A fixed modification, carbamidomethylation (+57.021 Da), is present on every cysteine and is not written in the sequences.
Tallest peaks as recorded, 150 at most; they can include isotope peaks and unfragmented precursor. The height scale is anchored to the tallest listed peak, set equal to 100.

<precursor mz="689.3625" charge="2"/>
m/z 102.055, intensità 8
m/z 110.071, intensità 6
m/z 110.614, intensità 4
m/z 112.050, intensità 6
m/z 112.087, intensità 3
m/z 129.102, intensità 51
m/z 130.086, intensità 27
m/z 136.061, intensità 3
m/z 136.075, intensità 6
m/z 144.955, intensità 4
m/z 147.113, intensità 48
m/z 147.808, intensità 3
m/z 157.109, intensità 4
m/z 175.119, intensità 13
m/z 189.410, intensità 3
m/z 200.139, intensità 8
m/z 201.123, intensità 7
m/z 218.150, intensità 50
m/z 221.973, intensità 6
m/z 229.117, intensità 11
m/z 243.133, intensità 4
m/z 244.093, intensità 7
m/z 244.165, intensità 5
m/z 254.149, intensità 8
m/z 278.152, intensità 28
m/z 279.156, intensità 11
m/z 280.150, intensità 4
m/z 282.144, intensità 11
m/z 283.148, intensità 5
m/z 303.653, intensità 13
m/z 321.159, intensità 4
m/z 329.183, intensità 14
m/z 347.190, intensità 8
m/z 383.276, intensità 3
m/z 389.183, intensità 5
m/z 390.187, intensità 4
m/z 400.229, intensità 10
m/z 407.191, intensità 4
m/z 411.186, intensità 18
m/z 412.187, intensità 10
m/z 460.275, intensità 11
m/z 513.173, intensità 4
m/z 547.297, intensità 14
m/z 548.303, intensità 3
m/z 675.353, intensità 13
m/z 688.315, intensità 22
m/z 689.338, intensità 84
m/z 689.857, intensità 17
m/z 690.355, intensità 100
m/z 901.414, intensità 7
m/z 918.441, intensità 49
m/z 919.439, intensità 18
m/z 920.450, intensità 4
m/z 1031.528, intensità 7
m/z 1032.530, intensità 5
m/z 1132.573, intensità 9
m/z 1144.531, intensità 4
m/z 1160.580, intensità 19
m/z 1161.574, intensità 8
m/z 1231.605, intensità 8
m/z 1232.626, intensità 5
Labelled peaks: {"102.055": "imm. E", "112.087": "imm. R-NH3", "129.102": "y(1)-H2O", "130.086": "y(1)-NH3", "147.113": "y(1)", "200.139": "y(2)-H2O", "201.123": "y(2)-NH3", "218.150": "y(2)", "229.117": "internal DL", "243.133": "internal LE", "244.093": "internal QD", "329.183": "y(3)-H2O", "347.190": "y(3)", "400.229": "b(4)", "460.275": "y(4)", "547.297": "b(5)", "548.303": "b(5) 13C", "675.353": "b(6)", "901.414": "b(8)-NH3", "918.441": "b(8)", "919.439": "b(8) 13C", "1031.528": "b(9)", "1032.530": "b(9) 13C", "1132.573": "a(10)", "1160.580": "b(10)", "1161.574": "b(10) 13C", "1231.605": "b(11)"}
Interpretation: RTAAFQQDLEAK
Certainty: fairly confident, 90%
Runners-up: -
Bond coverage: 7 of 11 | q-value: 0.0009 | From protein: Coiled-coil domain-containing protein 127 (CCDC127, Q96BQ5) | Position in protein: 62-73 | Protein's organism: Homo sapiens

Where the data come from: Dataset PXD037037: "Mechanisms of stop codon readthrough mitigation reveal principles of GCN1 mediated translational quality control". The study covers Caenorhabditis elegans and Homo sapiens. enzyme=trypsin. Note that the data were acquired on Q Exactive HF with HCD fragmentation.